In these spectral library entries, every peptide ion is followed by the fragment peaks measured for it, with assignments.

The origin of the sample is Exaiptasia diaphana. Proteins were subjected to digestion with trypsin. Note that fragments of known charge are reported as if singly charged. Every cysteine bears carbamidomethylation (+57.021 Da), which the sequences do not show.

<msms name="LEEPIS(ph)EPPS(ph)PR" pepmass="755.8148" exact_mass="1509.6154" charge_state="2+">
<peak_mz>102.055 112.051 120.081 124.861 126.032 136.062 136.075 145.060 148.060 150.032 152.057 167.704 168.040 168.065 173.056 175.118 183.149 199.069 200.140 205.080 215.139 216.088 228.135 232.082 233.067 241.081 243.134 259.093 272.172 275.079 293.089 320.124 372.177 400.104 409.209 419.195 520.241 535.299 536.220 576.760 583.261 586.266 624.336 633.275 634.750 672.339 706.819 770.314 780.382 831.345 929.315 943.496 944.525 1041.475 1054.537 1139.451 1153.511 1314.611 1427.679 1428.699 1752.946</peak_mz>
<RelativeIntensity>3 20 4 2 5 14 2 2 3 3 8 2 3 4 16 2 5 2 10 3 16 9 3 3 3 3 28 4 29 14 7 18 11 10 6 6 5 11 3 9 3 3 14 42 4 3 5 4 7 7 6 29 4 100 9 44 4 14 5 5 7</RelativeIntensity>
<label>"Imm-E" "" "" "" "" "" "" "" "" "" "" "" "" "" "" "y1" "" "" "" "" "a2" "" "" "" "" "int EE-H2O" "b2" "int EE" "y2" "" "" "" "b3" "" "" "" "" "y5-H3PO4" "y4" "" "" "" "" "y5" "y10^2+" "" "p-H3PO4^2+" "" "b7-H3PO4" "y7-H3PO4" "y7" "" "" "y9-H3PO4" "" "y9" "" "" "" "" ""</label>
</msms>
How sure: 99%

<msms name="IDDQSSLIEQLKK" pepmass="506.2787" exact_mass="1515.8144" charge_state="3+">
<peak_mz>110.071 110.423 112.051 117.518 117.654 120.081 129.103 130.086 133.061 136.062 139.990 147.113 162.575 183.114 185.056 185.848 198.087 201.124 202.107 203.066 210.766 216.098 227.066 229.118 231.061 240.098 242.187 243.134 244.093 248.088 258.109 268.092 270.144 275.208 322.884 359.119 371.193 383.121 388.292 400.147 428.855 443.248 446.826 446.864 449.411 451.822 464.837 479.800 480.469 488.808 499.325 516.351 611.230 627.383 628.261 645.394 758.478 871.562 958.593 1045.624 1156.658 1157.855 1181.318</peak_mz>
<RelativeIntensity>7 5 8 4 4 6 100 8 11 11 4 21 4 6 27 4 6 35 4 8 4 5 8 14 22 6 27 5 37 27 19 6 8 34 8 16 42 5 21 7 43 5 11 24 5 19 12 10 8 9 9 19 5 9 5 48 91 25 36 66 7 5 5</RelativeIntensity>
<label>"" "" "" "" "" "" "y1-H2O" "y1-NH3" "" "" "" "y1" "" "" "" "" "int QS-H2O" "a2" "" "int DD-CO" "" "int QS" "" "b2" "int DD" "int EQ-H2O" "int LK" "int IE" "int DQ" "" "int EQ" "" "" "y2" "" "int DDQ" "int IEQ" "" "y3" "" "" "int SLIE" "" "" "" "" "" "y8^2+" "" "" "y4-NH3" "y4" "" "y5-H2O" "b6-H2O" "y5" "y6" "y7" "y8" "y9" "y10-NH3" "" ""</label>
</msms>
How sure: 99%